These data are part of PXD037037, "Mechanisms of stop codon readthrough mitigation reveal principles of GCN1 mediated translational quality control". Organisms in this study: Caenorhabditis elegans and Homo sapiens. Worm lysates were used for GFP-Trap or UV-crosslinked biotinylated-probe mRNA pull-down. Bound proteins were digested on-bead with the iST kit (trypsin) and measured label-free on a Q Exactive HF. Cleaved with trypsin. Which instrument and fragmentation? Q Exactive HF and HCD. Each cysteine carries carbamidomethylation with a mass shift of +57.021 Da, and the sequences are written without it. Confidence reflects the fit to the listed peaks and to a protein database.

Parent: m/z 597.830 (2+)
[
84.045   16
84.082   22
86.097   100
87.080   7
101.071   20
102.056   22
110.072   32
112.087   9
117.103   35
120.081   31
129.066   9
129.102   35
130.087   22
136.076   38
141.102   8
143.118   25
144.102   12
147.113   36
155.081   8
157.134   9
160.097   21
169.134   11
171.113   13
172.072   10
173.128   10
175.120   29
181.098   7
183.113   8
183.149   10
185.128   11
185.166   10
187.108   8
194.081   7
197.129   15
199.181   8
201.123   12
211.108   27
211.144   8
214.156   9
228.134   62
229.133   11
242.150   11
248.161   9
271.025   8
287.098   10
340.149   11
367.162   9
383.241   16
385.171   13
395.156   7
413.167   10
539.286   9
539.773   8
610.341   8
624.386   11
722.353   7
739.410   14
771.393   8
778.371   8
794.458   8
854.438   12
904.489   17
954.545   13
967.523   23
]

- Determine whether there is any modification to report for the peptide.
  Yes. Reportable: deamidation on N5.

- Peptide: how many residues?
  The peptide is 10 residues long.

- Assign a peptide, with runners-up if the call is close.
  VQLDN[Deamidated]LQHVK
Match probability: 95%

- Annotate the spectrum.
  84.045 [Imm-Q-NH3], 84.082 [Imm-K-NH3], 86.097 [Imm-L/I], 101.071 [Imm-Q], 110.072 [Imm-H], 129.102 [y1-H2O], 130.087 [y1-NH3], 147.113 [y1], 211.108 [b2-NH3], 228.134 [b2], 383.241 [y3], 539.286 [y9-H2O^2], 624.386 [y5], 739.410 [y6], 854.438 [y7], 967.523 [y8]

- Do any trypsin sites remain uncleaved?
  Missed cleavages: none.